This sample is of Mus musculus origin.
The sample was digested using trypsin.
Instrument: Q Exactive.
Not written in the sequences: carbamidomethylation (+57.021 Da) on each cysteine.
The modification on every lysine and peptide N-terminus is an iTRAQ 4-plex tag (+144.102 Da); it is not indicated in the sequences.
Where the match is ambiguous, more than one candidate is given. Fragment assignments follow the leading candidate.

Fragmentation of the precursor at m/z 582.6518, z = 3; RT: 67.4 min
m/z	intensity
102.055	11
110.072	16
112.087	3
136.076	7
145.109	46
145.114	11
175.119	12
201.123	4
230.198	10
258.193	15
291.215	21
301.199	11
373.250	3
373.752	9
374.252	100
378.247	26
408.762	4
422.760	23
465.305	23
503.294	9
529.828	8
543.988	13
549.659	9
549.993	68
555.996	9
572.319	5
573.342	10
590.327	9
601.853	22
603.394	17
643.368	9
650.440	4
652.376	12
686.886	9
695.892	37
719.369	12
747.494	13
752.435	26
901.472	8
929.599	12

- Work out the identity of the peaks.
  102.055 = Imm-E, 145.109 = intact tag, 230.198 = a1, 258.193 = b1, 291.215 = y1, 374.252 = y4^2, 378.247 = y2, 408.762 = y5-98^2, 465.305 = y6-98^2, 503.294 = b4, 529.828 = y7-98^2, 549.993 = precursor-98^3, 572.319 = b5-18, 573.342 = y8-98^2, 590.327 = b5, 601.853 = y9-98^2, 650.440 = y3, 652.376 = y10-98^2, 695.892 = y11-98^2, 719.369 = b6, 747.494 = y4, 901.472 = b8-98, 929.599 = y6-98

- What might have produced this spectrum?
  LSTGSELS[Phospho]PKSK
Reliability: 99%

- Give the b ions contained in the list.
  b1, b4, b5 and b6.

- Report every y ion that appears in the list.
  y1, y2, y3 and y4.

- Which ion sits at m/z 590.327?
  The ion observed at m/z 590.327 is b5. It represents the first 5 residues (LSTGS), charge 1+.

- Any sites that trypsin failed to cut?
  1, on the C-terminal side of K10.